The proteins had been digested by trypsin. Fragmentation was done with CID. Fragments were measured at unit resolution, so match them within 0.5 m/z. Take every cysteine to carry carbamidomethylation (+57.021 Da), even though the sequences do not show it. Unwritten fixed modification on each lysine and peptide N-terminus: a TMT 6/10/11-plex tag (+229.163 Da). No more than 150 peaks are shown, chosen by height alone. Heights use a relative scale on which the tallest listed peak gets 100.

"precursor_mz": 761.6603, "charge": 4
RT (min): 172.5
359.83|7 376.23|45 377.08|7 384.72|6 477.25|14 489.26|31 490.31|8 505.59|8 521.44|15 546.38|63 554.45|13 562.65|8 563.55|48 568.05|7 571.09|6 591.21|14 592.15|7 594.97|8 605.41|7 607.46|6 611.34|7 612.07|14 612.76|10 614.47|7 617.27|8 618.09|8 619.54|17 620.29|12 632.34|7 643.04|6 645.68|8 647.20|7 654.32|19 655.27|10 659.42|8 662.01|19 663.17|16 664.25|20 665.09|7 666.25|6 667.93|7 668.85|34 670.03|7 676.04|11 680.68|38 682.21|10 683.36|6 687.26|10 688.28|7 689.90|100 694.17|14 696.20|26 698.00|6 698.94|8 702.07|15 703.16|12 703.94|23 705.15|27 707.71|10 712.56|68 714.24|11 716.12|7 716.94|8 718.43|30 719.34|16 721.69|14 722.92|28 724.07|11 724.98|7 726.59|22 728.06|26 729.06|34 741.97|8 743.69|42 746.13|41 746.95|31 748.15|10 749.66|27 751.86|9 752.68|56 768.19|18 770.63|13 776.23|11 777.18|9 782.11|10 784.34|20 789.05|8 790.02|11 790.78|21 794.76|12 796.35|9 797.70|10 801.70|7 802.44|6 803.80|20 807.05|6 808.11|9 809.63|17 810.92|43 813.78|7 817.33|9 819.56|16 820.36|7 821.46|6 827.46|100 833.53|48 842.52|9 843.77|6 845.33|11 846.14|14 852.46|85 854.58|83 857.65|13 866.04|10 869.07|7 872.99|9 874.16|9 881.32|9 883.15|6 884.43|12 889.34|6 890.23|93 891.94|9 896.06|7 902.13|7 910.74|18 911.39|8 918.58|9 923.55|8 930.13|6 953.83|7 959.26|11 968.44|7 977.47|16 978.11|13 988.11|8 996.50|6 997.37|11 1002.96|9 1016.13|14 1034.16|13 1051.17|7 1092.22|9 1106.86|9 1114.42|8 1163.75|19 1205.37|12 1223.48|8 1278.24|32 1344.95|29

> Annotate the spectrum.
y11(2+) at 689.90, y14(2+) at 854.58, y3 at 546.38, b13(2+) at 833.53, y1 at 376.23, y13(2+) at 810.92, b22(2+) at 1278.24, y2 at 489.26, y5 at 718.43, b12-H3PO4(2+) at 728.06, b13-H3PO4(2+) at 784.34, b19(2+) at 1163.75, y5 M+1 at 719.34, y17(2+) at 997.37, b16(2+) at 1002.96, y4 at 617.27, b9 at 1223.48, b6 at 923.55, y2 M+1 at 490.31, y1 M+1 at 377.08

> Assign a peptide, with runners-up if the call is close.
INES(ph)IGQGDLSELPELHALTAGLK
Match confidence: very high, 99%

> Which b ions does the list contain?
b6, b9, b13, b16, b19 and b22.

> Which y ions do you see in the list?
y1, y2, y3, y4, y5, y11, y13, y14 and y17.

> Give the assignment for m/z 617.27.
The peak at m/z 617.27 is assigned to y4, which represents the last 4 residues (AGLK), charge 1+.

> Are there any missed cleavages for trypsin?
It has none.